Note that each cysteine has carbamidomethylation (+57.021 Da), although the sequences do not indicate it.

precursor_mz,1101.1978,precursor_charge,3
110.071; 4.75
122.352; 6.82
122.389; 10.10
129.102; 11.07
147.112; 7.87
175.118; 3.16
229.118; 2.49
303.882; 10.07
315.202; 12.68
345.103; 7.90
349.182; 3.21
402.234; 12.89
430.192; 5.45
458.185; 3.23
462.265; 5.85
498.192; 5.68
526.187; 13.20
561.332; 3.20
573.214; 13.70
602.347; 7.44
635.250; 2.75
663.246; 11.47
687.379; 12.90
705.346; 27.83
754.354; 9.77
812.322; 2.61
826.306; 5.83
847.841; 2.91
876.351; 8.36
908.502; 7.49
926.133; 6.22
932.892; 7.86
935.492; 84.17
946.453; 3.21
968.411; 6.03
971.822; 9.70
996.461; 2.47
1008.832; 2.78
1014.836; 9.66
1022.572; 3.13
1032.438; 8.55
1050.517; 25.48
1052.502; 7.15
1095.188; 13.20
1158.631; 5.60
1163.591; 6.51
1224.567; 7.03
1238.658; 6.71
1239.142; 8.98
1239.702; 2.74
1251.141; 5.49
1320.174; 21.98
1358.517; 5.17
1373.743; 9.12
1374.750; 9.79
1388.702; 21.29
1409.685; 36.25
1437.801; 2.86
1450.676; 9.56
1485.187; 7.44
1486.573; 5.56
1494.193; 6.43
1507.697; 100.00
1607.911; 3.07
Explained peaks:
mz,ion
147.112,y1
315.202,y3
402.234,y4
1437.801,y13
1607.911,y15
908.502,y17^2+
1158.631,y21^2+
1320.174,y23^2+
1388.702,y24^2+
1014.836,y26^3+
526.187,b5
663.246,b6
826.306,b7
1358.517,b11
1486.573,b12
812.322,b13^2+
847.841,b14^2+
876.351,b15^2+
932.892,b16^2+
968.411,b17^2+
1032.438,b18^2+
1450.676,b25^2+
1494.193,b26^2+
129.102,y1-H2O
1485.187,b26-H2O^2+
498.192,a5
635.250,a6
1095.188,precursor-H2O^3+
110.071,imm H
Candidates: {"SGDEHHYCCIVQHAGLAQPLRVELESPAK": "99%"}
Mods: only the fixed ones
Calculated mass: 3300.5768 Da
Bonds covered: 16 of 28
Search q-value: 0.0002
From protein: IgG receptor FcRn large subunit p51 (FCGRT, P55899)
Position in protein: 267-295
Organism: Homo sapiens
Observed mass: 3300.572 Da

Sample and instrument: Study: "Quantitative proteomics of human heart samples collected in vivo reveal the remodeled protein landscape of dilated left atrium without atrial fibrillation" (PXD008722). The sample derives from Homo sapiens. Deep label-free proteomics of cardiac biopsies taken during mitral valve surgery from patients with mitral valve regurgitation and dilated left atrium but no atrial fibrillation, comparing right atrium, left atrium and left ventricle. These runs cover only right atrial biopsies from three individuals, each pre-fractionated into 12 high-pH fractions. Recorded for this sample: material: right atrium biopsy; clinical group: mitral valve regurgitation; fraction: 12. Protease: trypsin. The instrument in this experiment was Q Exactive; ions were fragmented by HCD.